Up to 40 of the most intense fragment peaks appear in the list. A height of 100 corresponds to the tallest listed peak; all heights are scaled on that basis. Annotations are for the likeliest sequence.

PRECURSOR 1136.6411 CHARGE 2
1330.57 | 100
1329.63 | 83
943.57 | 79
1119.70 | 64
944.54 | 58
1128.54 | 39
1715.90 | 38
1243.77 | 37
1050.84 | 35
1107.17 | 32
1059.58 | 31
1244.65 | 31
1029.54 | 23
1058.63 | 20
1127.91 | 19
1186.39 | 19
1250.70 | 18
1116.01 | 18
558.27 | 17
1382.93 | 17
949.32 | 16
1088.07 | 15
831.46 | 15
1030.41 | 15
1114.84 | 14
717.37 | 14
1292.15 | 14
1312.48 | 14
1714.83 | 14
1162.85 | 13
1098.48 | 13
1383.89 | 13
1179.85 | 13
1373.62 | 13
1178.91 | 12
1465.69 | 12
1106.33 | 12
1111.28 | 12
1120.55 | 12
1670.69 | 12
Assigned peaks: 717.37 = y4; 943.57 = y6; 1058.63 = y7; 1243.77 = y9; 1714.83 = y13; 558.27 = b3; 1029.54 = b7; 1329.63 = b10; 1127.91 = precursor-H2O^2; 1128.54 = precursor-NH3^2; 944.54 = y6 iso1; 1030.41 = b7 iso1; 1244.65 = y9 iso1
Best hit: (+229.16)-GRDTLQEANDILNNLK(+229.16) [90%]
Mods: a TMT 6/10/11-plex tag on the N-terminus and a TMT 6/10/11-plex tag on K16
Calculated monoisotopic mass: 2271.2589 Da
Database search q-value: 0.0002
Observed mass: 2271.268 Da
Order not shown by the fragments: G1-D3, T4-E7, A8-N9, N13-K16

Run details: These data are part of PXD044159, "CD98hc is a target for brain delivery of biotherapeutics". Sample organism: Homo sapiens. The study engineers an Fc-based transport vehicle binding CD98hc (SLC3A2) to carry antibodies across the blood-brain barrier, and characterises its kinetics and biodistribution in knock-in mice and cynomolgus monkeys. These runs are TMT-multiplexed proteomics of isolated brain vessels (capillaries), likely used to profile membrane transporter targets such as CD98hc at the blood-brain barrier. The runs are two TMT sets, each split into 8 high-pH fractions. The digest was prepared with trypsin. Instrument: Orbitrap Fusion; fragmentation: CID. MS2 resolution: low (0.5 m/z tolerance).